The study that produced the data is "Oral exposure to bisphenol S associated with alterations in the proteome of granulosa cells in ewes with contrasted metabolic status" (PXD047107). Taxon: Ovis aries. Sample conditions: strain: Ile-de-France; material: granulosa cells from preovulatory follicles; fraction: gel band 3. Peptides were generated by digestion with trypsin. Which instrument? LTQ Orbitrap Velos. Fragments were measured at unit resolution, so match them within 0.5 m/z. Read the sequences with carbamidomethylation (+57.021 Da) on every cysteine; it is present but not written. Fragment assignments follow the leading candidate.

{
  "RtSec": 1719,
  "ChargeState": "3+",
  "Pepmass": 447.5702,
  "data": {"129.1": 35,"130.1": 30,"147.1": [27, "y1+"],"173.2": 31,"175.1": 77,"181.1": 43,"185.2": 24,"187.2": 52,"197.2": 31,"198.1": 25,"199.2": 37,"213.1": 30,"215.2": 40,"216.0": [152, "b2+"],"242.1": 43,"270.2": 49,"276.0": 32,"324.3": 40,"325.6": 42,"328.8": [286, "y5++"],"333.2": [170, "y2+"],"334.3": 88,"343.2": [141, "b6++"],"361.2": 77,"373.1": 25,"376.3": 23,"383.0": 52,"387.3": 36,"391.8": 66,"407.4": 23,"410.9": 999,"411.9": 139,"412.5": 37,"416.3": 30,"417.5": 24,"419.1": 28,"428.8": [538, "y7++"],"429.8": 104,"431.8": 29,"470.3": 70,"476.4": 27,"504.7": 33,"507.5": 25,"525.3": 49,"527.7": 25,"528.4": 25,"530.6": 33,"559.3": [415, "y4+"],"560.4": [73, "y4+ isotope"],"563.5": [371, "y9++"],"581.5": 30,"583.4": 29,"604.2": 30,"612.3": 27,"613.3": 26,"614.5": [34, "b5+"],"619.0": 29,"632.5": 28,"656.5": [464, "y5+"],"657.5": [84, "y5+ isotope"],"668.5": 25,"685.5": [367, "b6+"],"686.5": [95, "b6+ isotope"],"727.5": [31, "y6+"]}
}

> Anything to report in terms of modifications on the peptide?
None.

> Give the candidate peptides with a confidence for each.
SQLREAPPEWK - 99%

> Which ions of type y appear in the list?
y1, y2, y4, y5, y6, y7 and y9.

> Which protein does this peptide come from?
Fibrinogen alpha chain (JEQ12_007053, A0A835ZZ97), residues 268 to 278 (not unique: other genes encoding it, 1).

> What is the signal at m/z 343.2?
At m/z 343.2 the ion is b6++, which denotes the first 6 residues (SQLREA), charge 2+.